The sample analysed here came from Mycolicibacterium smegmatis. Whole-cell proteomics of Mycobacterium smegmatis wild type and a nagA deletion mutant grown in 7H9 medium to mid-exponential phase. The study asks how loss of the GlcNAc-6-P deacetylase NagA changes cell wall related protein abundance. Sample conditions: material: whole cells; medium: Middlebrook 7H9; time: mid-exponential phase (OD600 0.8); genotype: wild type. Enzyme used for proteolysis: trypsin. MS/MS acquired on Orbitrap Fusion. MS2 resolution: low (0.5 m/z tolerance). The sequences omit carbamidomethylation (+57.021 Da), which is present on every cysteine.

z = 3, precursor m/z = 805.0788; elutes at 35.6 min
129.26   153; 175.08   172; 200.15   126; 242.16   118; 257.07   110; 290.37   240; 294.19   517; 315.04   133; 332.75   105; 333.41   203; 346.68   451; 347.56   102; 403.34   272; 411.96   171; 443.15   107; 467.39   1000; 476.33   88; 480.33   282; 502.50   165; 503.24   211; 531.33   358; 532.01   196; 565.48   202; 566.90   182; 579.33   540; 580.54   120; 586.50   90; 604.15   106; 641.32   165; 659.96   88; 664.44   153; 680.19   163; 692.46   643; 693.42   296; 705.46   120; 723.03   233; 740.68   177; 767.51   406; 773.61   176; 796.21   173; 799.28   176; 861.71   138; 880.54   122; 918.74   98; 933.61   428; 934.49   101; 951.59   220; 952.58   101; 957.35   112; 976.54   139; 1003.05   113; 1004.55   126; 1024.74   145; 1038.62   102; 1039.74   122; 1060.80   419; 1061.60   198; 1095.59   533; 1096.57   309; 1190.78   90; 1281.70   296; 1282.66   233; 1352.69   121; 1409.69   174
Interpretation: RGHEVIIQAGAGEGSAISDRDFK
Est. probability: 99%
Bond coverage: 14 of 22 | Organism: Mycolicibacterium smegmatis | Neutral mass: 2412.215 Da | Order taken from the database: R1-E4, I7-Q8, G12-E13, I17-D19, F22-K23
Peak annotations: a1 or y1-H2O (129.26), b5 2+ (290.37), y2 (294.19), b6 2+ (346.68), b8 2+ (467.39), y8 2+ (476.33), b4 (480.33), b10 2+ (531.33), y4 (565.48), b11 2+ (566.90), b5 (579.33), b12-H2O 2+ (586.50), y12 2+ (641.32), b13 2+ (659.96), a6 (664.44), b6 (692.46), b6 isotope (693.42), y14 2+ (705.46), b15-H2O 2+ (723.03), y6 or b16 2+ (767.51), parent-H2O 3+ (799.28), y17 2+ (861.71), y7 (880.54), b8 (933.61), b8 isotope (934.49), y8 (951.59), y8 isotope (952.58), b20 2+ (1003.05), b9 (1004.55), y9 (1038.62), b21 2+ (1060.80), y10 (1095.59), y10 isotope (1096.57), y12 (1281.70), y12 isotope (1282.66), y13 (1352.69), y14 (1409.69)